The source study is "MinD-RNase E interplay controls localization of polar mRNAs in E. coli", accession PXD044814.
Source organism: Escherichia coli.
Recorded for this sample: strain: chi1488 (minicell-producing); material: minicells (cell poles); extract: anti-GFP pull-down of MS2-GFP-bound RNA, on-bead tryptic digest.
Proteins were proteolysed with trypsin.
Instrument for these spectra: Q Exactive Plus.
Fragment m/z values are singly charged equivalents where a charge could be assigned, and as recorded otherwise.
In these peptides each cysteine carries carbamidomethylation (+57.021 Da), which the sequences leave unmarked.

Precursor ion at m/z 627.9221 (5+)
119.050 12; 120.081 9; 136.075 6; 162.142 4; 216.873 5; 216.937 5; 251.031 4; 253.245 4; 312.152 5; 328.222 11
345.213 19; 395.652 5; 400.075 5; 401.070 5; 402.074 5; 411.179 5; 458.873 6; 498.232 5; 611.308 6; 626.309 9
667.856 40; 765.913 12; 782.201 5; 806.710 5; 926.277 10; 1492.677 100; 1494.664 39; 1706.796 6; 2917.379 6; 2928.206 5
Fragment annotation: 345.213 y3, 1492.677 y13, 498.232 y13 3+, 611.308 b11 2+, 667.856 b12 2+, 765.913 b14 2+, 120.081 immonium F, 136.075 immonium Y
Interpretation: TFAHVDPVKEPIPVIPTCHYMMGGIPTK (confidence 60%)
Precursor neutral mass: 3134.574 Da